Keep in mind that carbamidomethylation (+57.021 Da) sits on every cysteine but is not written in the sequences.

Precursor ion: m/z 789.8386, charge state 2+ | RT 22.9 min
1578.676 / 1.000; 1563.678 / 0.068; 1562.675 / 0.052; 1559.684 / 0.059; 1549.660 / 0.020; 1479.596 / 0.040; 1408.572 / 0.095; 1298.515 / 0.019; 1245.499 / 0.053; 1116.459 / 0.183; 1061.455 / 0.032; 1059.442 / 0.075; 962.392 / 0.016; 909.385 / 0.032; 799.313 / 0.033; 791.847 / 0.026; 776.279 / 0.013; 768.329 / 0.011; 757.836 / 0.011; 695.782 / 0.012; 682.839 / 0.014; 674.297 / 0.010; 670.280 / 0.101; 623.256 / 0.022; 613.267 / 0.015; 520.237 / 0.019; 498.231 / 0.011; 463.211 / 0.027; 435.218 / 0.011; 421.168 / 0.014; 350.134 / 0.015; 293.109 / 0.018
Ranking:
* VAYEGPYEGN(+0.98)GM(+15.99)FK (prob. 98%)
Molecular formula: C71H99N15O24S | Theoretical neutral mass: 1577.6708 Da | Precursor mass error: -5.2 ppm | Bonds covered: 10 of 13 | Protein match: NAD(P)-binding protein (PDIGIT_LOCUS2719, A0A9W4XR56) | Location: 2-15 | Species: Periconia digitata
Ions assigned: internal YEG = 350.134, internal AYEG = 421.168, a4 = 435.218, b4 = 463.211, y4 = 498.231, b5 = 520.237, y5 = 613.267, y11^2+ = 623.256, y6 = 670.280, y12-H2O^2+ = 695.782, prec-CH4SO^2+ = 757.836, y7 = 799.313, b8 = 909.385, y8 = 962.392, y9 = 1059.442, y10 = 1116.459, y11 = 1245.499, y12 = 1408.572, y13 = 1479.596, prec = 1578.676

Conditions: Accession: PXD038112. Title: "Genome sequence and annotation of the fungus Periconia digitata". Sample from Periconia digitata. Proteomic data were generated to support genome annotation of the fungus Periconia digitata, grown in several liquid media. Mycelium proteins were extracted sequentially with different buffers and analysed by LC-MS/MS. The sample: strain: Y3 (CNCM I-4278); material: mycelium. Protein digestion was performed with trypsin. What were the spectra measured on? timsTOF Pro.